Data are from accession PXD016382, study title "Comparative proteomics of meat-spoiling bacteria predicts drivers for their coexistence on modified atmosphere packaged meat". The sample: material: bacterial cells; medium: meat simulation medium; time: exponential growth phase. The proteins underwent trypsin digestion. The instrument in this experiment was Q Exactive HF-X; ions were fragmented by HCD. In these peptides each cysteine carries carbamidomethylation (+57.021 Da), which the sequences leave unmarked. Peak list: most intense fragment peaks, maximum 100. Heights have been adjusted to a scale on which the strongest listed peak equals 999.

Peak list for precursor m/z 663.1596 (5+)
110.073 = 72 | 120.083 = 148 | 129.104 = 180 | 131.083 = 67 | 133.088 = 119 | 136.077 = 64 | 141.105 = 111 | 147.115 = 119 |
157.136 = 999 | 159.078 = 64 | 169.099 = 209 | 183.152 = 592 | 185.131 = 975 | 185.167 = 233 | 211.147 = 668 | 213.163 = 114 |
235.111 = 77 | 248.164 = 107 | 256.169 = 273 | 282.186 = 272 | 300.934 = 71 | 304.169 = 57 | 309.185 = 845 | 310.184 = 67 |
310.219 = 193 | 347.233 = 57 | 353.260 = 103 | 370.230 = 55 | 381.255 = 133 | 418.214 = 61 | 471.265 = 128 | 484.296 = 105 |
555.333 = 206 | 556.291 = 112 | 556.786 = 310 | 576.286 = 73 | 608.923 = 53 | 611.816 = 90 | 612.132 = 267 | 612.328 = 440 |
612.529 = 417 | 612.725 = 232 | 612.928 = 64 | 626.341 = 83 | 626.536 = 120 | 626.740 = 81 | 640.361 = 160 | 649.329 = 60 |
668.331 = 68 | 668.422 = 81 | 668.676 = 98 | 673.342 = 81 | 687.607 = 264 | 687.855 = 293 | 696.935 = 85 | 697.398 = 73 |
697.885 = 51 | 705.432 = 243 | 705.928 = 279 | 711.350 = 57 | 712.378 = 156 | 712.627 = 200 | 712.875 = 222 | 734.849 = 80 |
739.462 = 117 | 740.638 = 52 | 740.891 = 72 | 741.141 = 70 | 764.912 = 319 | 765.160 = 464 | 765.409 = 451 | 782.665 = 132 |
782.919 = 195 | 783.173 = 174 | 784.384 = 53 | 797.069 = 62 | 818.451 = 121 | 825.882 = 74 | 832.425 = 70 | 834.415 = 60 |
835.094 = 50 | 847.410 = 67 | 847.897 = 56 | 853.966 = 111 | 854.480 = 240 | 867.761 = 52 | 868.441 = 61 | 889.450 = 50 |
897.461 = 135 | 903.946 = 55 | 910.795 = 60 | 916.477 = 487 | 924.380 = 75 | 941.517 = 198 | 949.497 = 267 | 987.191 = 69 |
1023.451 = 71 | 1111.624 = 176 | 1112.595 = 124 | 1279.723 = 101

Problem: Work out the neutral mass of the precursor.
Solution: 3310.762 Da, from (m/z − 1.00728) × 5.

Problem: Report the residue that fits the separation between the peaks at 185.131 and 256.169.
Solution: Difference 71.038, in line with alanine (A) (residue mass 71.037).

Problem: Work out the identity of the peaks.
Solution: imm. H 110.073 | y1-H2O 129.104 | y1 147.115 | a2 157.136 | b2 185.131 | y2 248.164 | b3 256.169 | internal-IAP 282.186 | internal-PLV 310.219 | y3 347.233 | y7++ 370.230 | internal-APLV 381.255 | y9++ 471.265 | y4 484.296 | y5 555.333 | y33^5 612.132 | y19+++ 612.328 | y13++ 640.361 | y6 668.422 | y14++ 697.398 | y7 739.462 | y17++ 818.451 | y18++ 853.966 | y8 854.480 | y29+++ 897.461 | y30+++ 916.477 | y9 941.517 | y31+++ 949.497 | y32+++ 987.191 | y11 1111.624 | y13 1279.723

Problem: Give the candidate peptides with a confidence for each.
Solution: AIAPLVGGGGGGRPDMAQAGGKNPAGLSDALAHVTK (confident)